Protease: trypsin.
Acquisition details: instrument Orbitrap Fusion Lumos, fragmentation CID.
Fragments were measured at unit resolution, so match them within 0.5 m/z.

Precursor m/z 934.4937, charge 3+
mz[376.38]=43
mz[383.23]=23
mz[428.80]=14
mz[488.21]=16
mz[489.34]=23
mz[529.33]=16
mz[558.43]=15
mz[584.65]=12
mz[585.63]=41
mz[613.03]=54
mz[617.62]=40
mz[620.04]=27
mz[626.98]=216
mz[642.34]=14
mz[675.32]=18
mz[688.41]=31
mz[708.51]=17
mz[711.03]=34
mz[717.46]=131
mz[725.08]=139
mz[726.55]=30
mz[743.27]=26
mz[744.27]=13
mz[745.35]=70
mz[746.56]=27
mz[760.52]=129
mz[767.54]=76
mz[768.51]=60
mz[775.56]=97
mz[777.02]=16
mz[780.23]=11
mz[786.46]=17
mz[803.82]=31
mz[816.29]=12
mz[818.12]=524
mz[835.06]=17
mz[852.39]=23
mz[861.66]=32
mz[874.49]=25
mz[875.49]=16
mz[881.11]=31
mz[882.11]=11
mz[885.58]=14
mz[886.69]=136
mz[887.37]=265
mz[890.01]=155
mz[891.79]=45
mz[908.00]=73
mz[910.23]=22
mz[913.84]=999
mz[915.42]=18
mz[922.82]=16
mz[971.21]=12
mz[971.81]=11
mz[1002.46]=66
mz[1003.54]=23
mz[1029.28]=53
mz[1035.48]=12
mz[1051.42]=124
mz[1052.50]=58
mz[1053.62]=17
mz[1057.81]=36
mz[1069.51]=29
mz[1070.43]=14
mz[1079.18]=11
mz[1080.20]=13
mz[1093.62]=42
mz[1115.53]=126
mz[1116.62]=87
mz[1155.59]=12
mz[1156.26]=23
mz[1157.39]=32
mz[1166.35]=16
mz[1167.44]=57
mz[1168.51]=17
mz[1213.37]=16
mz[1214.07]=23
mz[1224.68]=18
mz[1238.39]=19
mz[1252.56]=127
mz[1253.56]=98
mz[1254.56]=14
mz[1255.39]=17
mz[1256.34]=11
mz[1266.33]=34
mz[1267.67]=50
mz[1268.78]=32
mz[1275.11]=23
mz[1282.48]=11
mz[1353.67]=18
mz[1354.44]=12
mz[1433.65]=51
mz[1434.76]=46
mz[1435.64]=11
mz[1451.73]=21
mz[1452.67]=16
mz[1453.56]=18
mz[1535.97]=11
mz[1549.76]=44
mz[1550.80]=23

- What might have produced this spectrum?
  {"[TMT6plex]-LGELTMQLHPVADSS[Phospho]PAGAQIK[TMT6plex]": "probable", "[TMT6plex]-LGELTMQLHPVADS[Phospho]SPAGAQIK[TMT6plex]": "outside chance"}
Positional isomers that this scan does not fully resolve.

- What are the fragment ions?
    489.34 y2
  626.98 b9^2
  688.41 y4
  725.08 b11^2
  743.27 b5
  744.27 b5 isotope
  745.35 y5
  760.52 b12^2
  775.56 y13^2
  818.12 b13^2
  852.39 b14-18^2
  874.49 b6
  875.49 b6 isotope
  1002.46 b7
  1003.54 b7 isotope
  1069.51 y9-98
  1070.43 y9-98 isotope
  1115.53 b8
  1116.62 b8 isotope
  1167.44 y9
  1168.51 y9 isotope
  1252.56 b9
  1253.56 b9 isotope
  1451.73 y13-98
  1549.76 y13
  1550.80 y13 isotope

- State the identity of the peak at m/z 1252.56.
  m/z 1252.56 represents b9, namely the first 9 residues (LGELTMQLH), charge 1+.

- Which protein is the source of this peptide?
  Isoform 2 of BPTF-associated chromatin complex component 1 (BACC1, Q8IXM2-2), residues 22 to 43.